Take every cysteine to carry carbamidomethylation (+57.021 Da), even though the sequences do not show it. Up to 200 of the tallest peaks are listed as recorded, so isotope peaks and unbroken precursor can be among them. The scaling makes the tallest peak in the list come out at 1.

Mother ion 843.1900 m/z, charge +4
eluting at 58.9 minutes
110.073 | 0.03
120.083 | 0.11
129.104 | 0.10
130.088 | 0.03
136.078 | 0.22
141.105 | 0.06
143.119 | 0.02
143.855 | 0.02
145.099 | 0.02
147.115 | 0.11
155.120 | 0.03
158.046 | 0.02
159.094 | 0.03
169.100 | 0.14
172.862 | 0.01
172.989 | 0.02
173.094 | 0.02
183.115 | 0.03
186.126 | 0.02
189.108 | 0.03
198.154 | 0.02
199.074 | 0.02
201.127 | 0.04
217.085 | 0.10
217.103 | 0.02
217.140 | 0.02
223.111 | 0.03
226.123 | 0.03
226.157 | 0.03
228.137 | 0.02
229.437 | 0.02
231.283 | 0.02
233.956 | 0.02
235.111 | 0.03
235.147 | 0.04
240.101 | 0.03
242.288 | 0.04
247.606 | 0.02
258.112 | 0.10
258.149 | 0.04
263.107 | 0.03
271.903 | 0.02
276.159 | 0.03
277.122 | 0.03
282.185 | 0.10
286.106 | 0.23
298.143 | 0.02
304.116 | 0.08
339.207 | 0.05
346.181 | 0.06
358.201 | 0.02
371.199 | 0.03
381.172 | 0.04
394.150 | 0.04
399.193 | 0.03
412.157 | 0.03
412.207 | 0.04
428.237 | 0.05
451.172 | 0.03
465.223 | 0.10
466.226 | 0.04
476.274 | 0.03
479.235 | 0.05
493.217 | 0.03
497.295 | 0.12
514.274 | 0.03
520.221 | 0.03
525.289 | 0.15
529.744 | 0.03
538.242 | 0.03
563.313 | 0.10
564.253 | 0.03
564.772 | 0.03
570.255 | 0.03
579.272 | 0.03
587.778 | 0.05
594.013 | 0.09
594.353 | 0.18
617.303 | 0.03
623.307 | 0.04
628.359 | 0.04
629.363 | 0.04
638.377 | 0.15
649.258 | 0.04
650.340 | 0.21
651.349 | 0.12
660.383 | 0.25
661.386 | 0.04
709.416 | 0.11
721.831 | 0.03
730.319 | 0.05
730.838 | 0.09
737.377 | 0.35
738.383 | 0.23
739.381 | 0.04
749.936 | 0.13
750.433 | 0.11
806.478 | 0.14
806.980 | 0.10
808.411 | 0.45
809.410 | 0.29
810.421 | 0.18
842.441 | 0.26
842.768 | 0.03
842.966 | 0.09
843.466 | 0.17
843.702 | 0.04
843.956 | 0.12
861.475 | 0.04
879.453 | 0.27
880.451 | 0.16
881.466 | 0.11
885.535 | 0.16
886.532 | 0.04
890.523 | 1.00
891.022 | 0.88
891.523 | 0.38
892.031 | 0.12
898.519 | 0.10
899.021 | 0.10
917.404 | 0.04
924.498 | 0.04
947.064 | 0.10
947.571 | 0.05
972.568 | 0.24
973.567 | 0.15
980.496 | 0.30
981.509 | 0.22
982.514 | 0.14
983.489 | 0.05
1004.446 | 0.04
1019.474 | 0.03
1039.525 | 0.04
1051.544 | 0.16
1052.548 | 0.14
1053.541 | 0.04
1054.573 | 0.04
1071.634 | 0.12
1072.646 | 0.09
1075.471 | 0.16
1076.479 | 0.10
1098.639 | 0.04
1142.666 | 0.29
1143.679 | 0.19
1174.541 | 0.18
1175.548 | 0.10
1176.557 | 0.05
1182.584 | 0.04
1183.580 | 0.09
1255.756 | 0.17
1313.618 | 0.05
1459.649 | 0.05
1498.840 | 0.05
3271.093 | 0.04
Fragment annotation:
mz,ion
147.115,y1 +K
660.383,y6
885.535,y8 +PK
972.568,y9 +S
1071.634,y10 +V
1142.666,y11 +A
1255.756,y12 +I
1498.840,y14 +GW
749.936,y14++
806.478,y15++ +L
890.523,y17++ +PA
594.013,y17+++
947.064,y18++ +I
1098.639,y21++ +SES
917.404,b8
1004.446,b9 +S
1075.471,b10 +A
538.242,b10++
1174.541,b11 +V
587.778,b11++
129.104,y1-H2O
130.088,y1-NH3
649.258,b6-H2O
394.150,b7-NH3++
579.272,b11-NH3++
1459.649,b14-H2O
730.319,b14-H2O++
141.105,internal PA-CO
169.100,internal PA
183.115,internal LS-H2O
199.074,internal SE-H2O
201.127,internal LS
217.085,internal SE
226.157,internal PK
258.149,internal SAV
282.185,internal IPA
286.106,internal SES-H2O
304.116,internal SES
339.207,internal PALG
428.237,internal ALGW
514.274,internal PGPYV
525.289,internal PALGW
638.377,internal PALGWI
110.073,imm. H
120.083,imm. F
136.078,imm. Y
159.094,imm. W
594.353,y17+++ iso1
661.386,y6 iso1
750.433,y14++ iso1
806.980,y15++ iso1
886.532,y8 iso1
891.022,y17++ iso1
891.523,y17++ iso2
892.031,y17++ iso3
947.571,y18++ iso1
973.567,y9 iso1
1072.646,y10 iso1
1076.479,b10 iso1
1143.679,y11 iso1
1175.548,b11 iso1
1176.557,b11 iso2
Potential peptides:
1. GSNM[+15.9949]FNHLSAVSESIPALGWIAVSPKPGPYVK: probable
Modified residues: oxidation on M4
Elemental formula: C154H237N39O44S
Calculated monoisotopic mass: 3368.7227 Da
Mass error: +2.4 ppm
Matched intensity: 54%
Backbone bonds with an ion: 15 of 31
Neutral mass: 3368.731 Da
Order taken from the database: G1-L8, S12-S14, P16-A17, G19-W20, P25-K26, P27-V31

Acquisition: The sample under study is from Homo sapiens. Digestion of the proteins employed trypsin. The fragments were produced by HCD.